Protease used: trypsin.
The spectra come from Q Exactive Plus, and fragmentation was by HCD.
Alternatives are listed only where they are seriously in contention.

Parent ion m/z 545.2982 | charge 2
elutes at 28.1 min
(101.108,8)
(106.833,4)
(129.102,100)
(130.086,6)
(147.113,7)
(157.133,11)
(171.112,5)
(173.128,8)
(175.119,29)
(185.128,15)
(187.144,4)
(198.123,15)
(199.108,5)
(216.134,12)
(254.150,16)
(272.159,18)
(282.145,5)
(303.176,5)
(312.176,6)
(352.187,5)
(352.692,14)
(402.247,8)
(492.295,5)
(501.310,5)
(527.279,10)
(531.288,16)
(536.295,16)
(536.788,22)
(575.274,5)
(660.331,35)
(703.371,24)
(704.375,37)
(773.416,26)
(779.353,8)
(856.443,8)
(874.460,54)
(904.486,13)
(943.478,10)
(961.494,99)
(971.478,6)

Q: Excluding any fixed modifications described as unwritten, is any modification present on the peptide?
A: No modification to report.

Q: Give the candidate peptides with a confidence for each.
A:
1. KSTLEELNR (99%)

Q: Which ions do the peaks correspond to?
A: y8 (961.494), y7 (874.460), y5 (660.331), y1 (175.119), y6 (773.416), p-NH3 2+ (536.788), p-H2O 2+ (536.295), y4 (531.288), b2-H2O (198.123), b2 (216.134), y8-H2O (943.478), y3 (402.247), a1 (101.108), b2-NH3 (199.108)

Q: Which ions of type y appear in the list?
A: y1, y3, y4, y5, y6, y7 and y8.

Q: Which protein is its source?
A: Coiled-coil domain-containing protein 86 (AXG93_1670s1110, A0A176WFT6), residues 101 to 109 (shared; other genes: 1).

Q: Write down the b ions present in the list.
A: b2.